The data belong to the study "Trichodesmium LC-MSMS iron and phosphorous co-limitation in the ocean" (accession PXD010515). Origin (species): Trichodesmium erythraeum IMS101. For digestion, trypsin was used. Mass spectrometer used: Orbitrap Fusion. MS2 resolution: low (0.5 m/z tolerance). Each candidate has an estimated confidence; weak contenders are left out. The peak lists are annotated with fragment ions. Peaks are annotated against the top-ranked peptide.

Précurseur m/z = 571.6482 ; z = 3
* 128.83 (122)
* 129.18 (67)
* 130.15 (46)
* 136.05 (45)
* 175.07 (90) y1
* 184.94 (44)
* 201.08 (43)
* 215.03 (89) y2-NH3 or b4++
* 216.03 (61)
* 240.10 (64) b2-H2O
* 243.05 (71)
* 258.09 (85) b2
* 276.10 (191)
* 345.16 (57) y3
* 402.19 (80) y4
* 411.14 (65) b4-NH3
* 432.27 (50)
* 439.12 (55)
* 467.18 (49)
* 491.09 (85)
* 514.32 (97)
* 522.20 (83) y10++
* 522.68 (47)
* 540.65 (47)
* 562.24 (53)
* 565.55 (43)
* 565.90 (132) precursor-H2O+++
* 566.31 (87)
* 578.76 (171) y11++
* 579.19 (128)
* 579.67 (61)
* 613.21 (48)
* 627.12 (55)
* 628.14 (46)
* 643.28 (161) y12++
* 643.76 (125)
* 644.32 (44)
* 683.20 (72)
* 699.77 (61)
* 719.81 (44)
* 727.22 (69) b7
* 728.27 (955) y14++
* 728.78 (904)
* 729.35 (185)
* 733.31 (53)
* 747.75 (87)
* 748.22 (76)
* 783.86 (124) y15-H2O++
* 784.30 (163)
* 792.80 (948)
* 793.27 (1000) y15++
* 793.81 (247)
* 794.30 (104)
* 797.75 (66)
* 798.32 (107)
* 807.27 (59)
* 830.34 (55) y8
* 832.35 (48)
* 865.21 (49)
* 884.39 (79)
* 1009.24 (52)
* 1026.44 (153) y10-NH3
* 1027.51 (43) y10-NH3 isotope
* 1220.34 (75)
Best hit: KEGIEIGREEGIGIGR, probability 99%
Mods: none
Theoretical neutral mass: 1711.9217 Da
Error: +0.6 ppm
Intensity explained: 40%
Backbone bonds with an ion: 10 of 15
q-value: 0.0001
Order not shown by the fragments: G3-I4, E9-I12, I14-G15